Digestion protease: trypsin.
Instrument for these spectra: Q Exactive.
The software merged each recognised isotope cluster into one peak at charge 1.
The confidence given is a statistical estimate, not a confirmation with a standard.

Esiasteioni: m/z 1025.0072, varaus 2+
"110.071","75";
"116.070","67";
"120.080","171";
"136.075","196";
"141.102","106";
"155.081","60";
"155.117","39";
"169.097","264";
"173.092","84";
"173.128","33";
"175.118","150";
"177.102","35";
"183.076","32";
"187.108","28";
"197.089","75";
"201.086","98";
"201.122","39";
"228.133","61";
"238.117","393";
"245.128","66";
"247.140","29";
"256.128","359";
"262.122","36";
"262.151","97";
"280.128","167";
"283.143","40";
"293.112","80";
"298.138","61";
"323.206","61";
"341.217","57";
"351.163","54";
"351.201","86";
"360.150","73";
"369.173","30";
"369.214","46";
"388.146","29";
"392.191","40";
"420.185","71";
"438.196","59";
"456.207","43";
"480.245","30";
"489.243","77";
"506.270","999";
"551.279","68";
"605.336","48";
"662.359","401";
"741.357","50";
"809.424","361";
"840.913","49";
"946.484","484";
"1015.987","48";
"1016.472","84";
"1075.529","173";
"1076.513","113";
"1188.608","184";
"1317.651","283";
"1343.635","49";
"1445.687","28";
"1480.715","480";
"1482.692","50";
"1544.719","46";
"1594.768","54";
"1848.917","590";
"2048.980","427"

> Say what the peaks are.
{"175.118": "y_1", "262.151": "y_2", "506.270": "y_4", "605.336": "y_5", "662.359": "y_6", "809.424": "y_7", "946.484": "y_8", "1075.529": "y_9", "1188.608": "y_10", "1317.651": "y_11", "1480.715": "y_12", "840.913": "y_14++", "1848.917": "y_16", "201.086": "b_2", "298.138": "b_3", "369.173": "b_4", "456.207": "b_5", "392.191": "y_3-NH3", "489.243": "y_4-NH3", "183.076": "b_2-H2O", "280.128": "b_3-H2O", "351.163": "b_4-H2O", "438.196": "b_5-H2O", "551.279": "b_6-H2O", "173.092": "a_2", "1015.987": "parent-H2O++", "141.102": "internal-AP-CO", "169.097": "internal-AP", "173.128": "internal-SI-CO", "201.122": "internal-SI", "238.117": "internal-PAS-H2O", "245.128": "internal-PF", "256.128": "internal-PAS", "293.112": "internal-YE", "369.214": "internal-PASI", "110.071": "H immonium", "120.080": "F immonium", "136.075": "Y immonium"}

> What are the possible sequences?
EAPASIYELEHFGVPFSR
Probability correct: 99%
Next best: none in contention

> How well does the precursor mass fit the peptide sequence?
Theoretical m/z = 1025.0074, thus error = -0.2 ppm.

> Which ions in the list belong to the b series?
b2, b3, b4 and b5.

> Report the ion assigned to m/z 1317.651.
The peak at m/z 1317.651 is y_11: the last 11 residues (ELEHFGVPFSR), charge 1+.